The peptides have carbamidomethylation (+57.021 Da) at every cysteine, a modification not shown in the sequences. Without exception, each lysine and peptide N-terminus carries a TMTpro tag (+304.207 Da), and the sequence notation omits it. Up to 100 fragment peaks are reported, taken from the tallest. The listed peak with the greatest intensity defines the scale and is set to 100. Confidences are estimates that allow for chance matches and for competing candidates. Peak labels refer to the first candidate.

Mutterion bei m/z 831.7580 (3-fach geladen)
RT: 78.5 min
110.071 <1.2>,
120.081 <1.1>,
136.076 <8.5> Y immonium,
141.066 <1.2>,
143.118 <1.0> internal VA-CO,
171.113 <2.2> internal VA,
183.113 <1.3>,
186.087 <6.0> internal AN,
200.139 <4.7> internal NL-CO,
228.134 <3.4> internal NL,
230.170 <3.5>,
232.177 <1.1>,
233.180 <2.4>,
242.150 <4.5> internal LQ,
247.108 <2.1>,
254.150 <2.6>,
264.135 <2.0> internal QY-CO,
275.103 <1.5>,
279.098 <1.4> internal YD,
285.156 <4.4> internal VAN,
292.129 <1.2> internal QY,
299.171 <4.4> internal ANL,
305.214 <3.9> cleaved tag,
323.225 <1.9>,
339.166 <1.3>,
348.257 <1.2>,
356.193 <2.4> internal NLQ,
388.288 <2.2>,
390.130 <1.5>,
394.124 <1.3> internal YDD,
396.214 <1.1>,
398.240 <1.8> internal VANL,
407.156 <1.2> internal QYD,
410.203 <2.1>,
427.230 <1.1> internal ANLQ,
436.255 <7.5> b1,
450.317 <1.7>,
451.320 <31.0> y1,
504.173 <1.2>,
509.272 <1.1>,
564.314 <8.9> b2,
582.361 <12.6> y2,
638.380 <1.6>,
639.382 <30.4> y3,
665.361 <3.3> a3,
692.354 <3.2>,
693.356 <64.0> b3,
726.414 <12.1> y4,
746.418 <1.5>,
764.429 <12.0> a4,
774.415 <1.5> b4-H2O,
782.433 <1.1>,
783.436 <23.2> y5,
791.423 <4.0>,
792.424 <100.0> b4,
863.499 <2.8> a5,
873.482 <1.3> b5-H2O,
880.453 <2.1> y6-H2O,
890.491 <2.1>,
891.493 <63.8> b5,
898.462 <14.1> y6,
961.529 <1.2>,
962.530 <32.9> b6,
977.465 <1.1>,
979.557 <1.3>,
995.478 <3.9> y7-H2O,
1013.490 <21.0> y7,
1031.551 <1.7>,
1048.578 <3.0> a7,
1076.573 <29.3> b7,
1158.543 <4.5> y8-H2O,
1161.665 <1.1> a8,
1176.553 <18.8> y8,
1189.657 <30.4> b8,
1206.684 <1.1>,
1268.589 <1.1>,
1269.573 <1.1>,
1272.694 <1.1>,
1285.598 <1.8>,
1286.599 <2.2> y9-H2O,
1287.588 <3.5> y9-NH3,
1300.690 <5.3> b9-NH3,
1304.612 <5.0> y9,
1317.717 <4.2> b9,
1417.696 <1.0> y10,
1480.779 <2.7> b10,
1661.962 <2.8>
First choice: MQEVVANLQYDDGSGMK - 99%
PTMs: only the fixed ones | Chemical formula: C94[13C]14H175N23[15N]4O35S2 | Share of listed intensity explained: 91% | Cleavages seen: 16 of 16 | From protein: DNA damage-binding protein 1 (Ddb1, Q9ESW0) | Location: 1105-1121 | Organism: Rattus norvegicus

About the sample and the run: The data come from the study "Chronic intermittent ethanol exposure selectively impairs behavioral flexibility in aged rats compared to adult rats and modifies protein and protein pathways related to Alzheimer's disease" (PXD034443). The sample under study is from Rattus norvegicus. Conditions of this sample: material: hippocampus; time: aged (70 weeks old at start); tmt mix: ethanol gavage and water gavage rats; fraction: 1. Protein cleavage by trypsin. Mass spectrometer used: Q Exactive HF.